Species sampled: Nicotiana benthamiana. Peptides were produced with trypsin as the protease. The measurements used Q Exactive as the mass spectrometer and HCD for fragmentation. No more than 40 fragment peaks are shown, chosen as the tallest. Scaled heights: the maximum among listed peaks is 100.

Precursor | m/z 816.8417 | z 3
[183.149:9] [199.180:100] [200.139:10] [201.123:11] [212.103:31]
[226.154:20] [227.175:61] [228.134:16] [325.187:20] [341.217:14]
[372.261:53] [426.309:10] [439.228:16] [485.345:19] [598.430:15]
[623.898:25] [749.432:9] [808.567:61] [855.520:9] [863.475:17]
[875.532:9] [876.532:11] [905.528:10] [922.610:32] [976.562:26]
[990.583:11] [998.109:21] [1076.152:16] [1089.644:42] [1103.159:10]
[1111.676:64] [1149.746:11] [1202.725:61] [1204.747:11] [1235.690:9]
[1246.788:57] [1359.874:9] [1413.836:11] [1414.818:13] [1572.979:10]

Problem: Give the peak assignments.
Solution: y3 372.261, y4 485.345, y5 598.430, y7 808.567, y8 922.610, y10 1149.746, y11 1246.788, y11²⁺ 623.898, y12 1359.874, y15 1572.979, y16²⁺ 855.520, y19²⁺ 998.109, y21²⁺ 1076.152, y22²⁺ 1111.676, b2 227.175, b9 876.532, b11 990.583, b12 1089.644, b13 1202.725, b15 1413.836, y22-NH3²⁺ 1103.159, a2 199.180, int(NI-CO) 200.139, int(VT) 201.123, int(PN) 212.103, int(PK) 226.154, int(NI) 228.134, int(LPN) 325.187, int(LAGV) 341.217, int(PNIN) 439.228

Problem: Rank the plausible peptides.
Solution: {"LLAGVTIAHGGVLPNINPILLPKK": "almost certain, 99%"}

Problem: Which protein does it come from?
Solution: Histone H2A (LOC104247388, A0A1U7YID1, Nicotiana sylvestris), residues 105 to 128 (not unique: other genes encoding it, 3).

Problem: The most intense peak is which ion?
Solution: The signal at m/z 199.180 is annotated a2: the first 2 residues (LL), charge 1+, minus CO.